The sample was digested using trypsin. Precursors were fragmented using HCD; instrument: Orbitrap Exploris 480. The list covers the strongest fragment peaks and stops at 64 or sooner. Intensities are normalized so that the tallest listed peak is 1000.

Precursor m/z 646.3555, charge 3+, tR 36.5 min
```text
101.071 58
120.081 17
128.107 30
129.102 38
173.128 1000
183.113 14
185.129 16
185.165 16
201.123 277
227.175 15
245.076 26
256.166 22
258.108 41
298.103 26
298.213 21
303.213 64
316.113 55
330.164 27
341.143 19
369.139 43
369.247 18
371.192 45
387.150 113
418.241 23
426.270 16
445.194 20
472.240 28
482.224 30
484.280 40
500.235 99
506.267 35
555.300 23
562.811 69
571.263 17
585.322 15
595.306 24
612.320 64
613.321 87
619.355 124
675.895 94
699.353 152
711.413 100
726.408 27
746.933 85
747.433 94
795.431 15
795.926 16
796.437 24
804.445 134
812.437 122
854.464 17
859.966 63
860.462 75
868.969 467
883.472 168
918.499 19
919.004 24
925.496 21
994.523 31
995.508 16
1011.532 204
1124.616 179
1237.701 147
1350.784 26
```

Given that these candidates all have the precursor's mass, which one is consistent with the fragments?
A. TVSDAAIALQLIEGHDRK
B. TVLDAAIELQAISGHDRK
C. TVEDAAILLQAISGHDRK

C
Matched b and y ions: 9 for A, 14 for B and 23 for C.

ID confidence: 99%
Peak annotations: 101.07 Q immonium, 129.10 y1-H2O, 173.13 a2, 183.11 b2-H2O, 185.13 int(AI), 201.12 b2, 227.18 int(IL), 245.08 int(ED), 256.17 int(AAI), 258.11 int(DAA), 298.10 int(EDA-H2O), 298.21 int(AIL), 303.21 y2, 316.11 int(EDA), 330.16 b3, 369.25 int(AAIL), 371.19 int(DAAI), 387.15 int(EDAA), 418.24 y3, 426.27 int(LLQA), 445.19 b4, 506.27 y9(2+), 555.30 y4, 562.81 y10(2+), 612.32 y5, 619.36 y11(2+), 675.90 y12(2+), 699.35 y6, 711.41 y13(2+), 746.93 y14(2+), 747.43 y14(2+)+i, 795.43 b8-H2O, 795.93 y15-NH3(2+), 804.45 y15(2+), 812.44 y7, 859.97 y16-H2O(2+), 860.46 y16-NH3(2+), 868.97 y16(2+), 883.47 y8, 918.50 y17(2+), 919.00 y17(2+)+i, 1011.53 y9, 1124.62 y10, 1237.70 y11, 1350.78 y12